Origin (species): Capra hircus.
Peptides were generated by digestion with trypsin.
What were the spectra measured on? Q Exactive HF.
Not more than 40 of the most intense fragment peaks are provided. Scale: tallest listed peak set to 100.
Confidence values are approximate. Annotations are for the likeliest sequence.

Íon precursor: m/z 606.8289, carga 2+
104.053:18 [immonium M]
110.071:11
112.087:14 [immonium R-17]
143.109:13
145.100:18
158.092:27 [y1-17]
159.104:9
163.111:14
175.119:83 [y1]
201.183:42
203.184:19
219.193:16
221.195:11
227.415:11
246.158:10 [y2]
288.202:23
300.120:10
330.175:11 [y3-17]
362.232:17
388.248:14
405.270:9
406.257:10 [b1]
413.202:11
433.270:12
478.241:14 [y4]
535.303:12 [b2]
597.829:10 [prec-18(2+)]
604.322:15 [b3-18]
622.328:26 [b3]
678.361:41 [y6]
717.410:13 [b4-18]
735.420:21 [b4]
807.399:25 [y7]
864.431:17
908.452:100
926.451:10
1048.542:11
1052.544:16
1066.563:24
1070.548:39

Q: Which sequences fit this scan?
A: [iTRAQ8plex]-TESLMTAR
Estimated confidence: almost certain
Close rivals: none close